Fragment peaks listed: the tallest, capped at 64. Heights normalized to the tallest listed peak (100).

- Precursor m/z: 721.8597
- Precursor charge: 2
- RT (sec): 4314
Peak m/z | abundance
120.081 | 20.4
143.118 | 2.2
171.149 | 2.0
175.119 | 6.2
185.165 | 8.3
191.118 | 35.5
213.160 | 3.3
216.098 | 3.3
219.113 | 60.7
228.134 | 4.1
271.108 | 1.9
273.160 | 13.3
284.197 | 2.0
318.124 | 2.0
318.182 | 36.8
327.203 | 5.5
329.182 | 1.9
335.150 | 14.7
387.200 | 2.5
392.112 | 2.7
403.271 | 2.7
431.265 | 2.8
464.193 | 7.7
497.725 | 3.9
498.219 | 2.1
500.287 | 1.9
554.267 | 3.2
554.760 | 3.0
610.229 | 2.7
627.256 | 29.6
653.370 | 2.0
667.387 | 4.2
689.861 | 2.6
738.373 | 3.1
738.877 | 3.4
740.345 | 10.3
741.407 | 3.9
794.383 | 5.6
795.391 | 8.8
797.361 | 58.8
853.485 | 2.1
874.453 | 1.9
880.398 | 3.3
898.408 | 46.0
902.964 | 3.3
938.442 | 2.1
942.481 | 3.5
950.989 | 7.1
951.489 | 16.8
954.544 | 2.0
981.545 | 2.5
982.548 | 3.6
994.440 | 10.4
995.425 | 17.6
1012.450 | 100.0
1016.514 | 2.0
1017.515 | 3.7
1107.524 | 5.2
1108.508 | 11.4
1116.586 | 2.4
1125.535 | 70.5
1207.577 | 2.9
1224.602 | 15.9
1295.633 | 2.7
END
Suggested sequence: FAVLNTGIYEC[+57.0215]R
Match confidence: near certain, 99%
Runners-up: -
Mods: carbamidomethylation on C11; Elemental formula: C64H99N17O19S; Calculated monoisotopic mass: 1441.7024 Da; Cleavages seen: 11 of 11; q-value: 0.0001; Precursor neutral mass: 1441.705 Da; Order taken from the database: none
Identified fragments:
175.119 → y1
335.150 → y2
464.193 → y3
627.256 → y4
740.345 → y5
797.361 → y6
898.408 → y7
1012.450 → y8
1125.535 → y9
1224.602 → y10
1295.633 → y11
219.113 → b2
318.182 → b3
431.265 → b4
318.124 → y2-NH3
610.229 → y4-NH3
880.398 → y7-H2O
994.440 → y8-H2O
995.425 → y8-NH3
497.725 → y8-H2O 2+
498.219 → y8-NH3 2+
1107.524 → y9-H2O
1108.508 → y9-NH3
554.267 → y9-H2O 2+
554.760 → y9-NH3 2+
1207.577 → y10-NH3
191.118 → a2
403.271 → a4
185.165 → VL-CO internal
213.160 → VL internal
216.098 → NT internal
228.134 → LN internal
284.197 → AVL internal
327.203 → VLN internal
329.182 → LNT internal
120.081 → imm F

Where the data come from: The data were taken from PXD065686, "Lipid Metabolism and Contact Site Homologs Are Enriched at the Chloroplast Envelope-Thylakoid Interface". Sample source (organism): Lathyrus oleraceus. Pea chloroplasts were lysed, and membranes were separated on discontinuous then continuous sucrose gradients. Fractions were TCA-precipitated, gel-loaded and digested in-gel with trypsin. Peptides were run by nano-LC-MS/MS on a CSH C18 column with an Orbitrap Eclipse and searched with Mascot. The protease here was trypsin. The measurements were made on Orbitrap Eclipse.